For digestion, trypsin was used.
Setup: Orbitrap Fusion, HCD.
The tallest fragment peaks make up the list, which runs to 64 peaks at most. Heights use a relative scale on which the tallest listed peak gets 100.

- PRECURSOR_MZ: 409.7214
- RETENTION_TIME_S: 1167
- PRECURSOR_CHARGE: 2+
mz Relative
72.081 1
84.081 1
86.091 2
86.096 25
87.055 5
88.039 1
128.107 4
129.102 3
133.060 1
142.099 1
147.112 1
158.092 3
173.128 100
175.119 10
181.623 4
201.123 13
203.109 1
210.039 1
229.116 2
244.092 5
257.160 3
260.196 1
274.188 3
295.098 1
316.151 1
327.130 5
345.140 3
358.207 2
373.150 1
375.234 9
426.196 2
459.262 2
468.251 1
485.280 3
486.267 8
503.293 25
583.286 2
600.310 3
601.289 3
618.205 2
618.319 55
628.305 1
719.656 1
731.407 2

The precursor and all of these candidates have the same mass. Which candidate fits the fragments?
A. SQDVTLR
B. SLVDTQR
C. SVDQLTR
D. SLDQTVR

Result: D, SLDQTVR. Matching b and y ions: 2 for A, 4 for B, 2 for C and 8 for D.

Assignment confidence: 99%
Peak annotations: 72.081 (imm(V)); 86.096 (imm(L/I)); 88.039 (imm(D)); 158.092 (y1-NH3); 173.128 (a2); 175.119 (y1); 201.123 (b2); 229.116 (internal-LD); 244.092 (internal-DQ); 257.160 (y2-NH3); 274.188 (y2); 316.151 (b3); 327.130 (internal-DQT-H2O); 345.140 (internal-DQT); 358.207 (y3-NH3); 375.234 (y3); 426.196 (b4-H2O); 485.280 (y4-H2O); 486.267 (y4-NH3); 503.293 (y4); 600.310 (y5-H2O); 601.289 (y5-NH3); 618.319 (y5); 731.407 (y6)